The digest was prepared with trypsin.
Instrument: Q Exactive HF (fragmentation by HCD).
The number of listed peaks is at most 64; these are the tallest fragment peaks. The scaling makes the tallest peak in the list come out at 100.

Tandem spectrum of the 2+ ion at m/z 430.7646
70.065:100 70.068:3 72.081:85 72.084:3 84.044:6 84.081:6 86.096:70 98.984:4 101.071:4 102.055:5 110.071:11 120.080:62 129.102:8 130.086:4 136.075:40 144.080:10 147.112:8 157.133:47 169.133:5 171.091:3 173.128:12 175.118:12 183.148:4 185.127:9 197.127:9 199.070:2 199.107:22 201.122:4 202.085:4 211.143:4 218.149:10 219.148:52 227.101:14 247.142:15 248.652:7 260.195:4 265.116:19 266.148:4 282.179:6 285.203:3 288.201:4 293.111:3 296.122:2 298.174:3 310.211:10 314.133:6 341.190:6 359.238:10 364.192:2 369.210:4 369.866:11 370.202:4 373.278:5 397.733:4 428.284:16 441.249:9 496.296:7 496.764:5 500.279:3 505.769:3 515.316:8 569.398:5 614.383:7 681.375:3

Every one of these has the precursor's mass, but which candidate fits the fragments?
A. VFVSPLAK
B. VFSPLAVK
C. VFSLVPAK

Best fit: A

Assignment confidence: 0.99
Marked peaks:
70.07	immonium P
72.08	immonium V
86.10	immonium L/I
120.08	immonium F
219.15	a2
157.13	internal-LA-28
428.28	y4
247.14	b2
218.15	y2
185.13	internal-LA
147.11	y1
515.32	y5
129.10	y1-18
614.38	y6
84.08	immonium K-17
282.18	internal-PLA
201.12	y2-17
211.14	internal-PL
130.09	y1-17
183.15	internal-PL-28
369.21	internal-SPLA
298.17	internal-SPL